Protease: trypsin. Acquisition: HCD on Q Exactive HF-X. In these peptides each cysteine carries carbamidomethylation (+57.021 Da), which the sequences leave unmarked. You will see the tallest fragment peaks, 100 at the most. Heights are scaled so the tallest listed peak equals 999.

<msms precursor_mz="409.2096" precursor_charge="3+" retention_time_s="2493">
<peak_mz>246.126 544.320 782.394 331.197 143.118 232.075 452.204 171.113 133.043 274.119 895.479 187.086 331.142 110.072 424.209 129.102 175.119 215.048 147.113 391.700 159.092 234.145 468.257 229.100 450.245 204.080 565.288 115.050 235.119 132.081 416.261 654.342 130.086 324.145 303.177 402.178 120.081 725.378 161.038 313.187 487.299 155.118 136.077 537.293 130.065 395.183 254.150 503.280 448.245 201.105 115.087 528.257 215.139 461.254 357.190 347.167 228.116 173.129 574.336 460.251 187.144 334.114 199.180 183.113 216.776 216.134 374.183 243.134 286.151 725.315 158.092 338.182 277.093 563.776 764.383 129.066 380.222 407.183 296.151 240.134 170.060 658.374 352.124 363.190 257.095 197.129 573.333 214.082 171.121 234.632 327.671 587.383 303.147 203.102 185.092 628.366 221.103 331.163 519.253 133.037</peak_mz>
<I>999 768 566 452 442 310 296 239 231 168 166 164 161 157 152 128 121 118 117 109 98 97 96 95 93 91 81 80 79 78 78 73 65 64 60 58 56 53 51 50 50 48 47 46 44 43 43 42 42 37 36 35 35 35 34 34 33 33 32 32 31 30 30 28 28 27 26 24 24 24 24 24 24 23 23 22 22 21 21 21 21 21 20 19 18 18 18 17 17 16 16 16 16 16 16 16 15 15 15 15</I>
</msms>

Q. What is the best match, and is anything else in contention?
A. VACIGAWHPSK
Chance of being right: 99%
Alternatives: n/a

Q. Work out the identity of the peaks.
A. y7 at 782.39 | y3 at 331.20 | a2 at 143.12 | internal-GAWH at 452.20 | b2 at 171.11 | imm(C(cam)) at 133.04 | y8 at 895.48 | b3 at 331.14 | imm(H) at 110.07 | y1-H2O at 129.10 | y1 at 147.11 | y7++ at 391.70 | imm(W) at 159.09 | y2 at 234.15 | y4 at 468.26 | y4-H2O at 450.25 | y5 at 654.34 | y1-NH3 at 130.09 | internal-ACIG at 402.18 | y6 at 725.38 | y3-H2O at 313.19 | internal-AWH at 395.18 | y8++ at 448.25 | y9++ at 528.26 | y2-H2O at 216.13 | y10++ at 563.78 | y7-H2O at 764.38 | y6++ at 363.19 | y4++ at 234.63 | y5++ at 327.67 | a3 at 303.15 | y9-H2O++ at 519.25

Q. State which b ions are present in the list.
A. b2 and b3.

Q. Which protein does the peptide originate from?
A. 60s ribosomal protein l3 (A0A0F7SSD0), residues 250 to 260.

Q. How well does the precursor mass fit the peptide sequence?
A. Using the theoretical m/z of 409.2097, one obtains an error of -0.3 ppm.

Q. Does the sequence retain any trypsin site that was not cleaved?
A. No.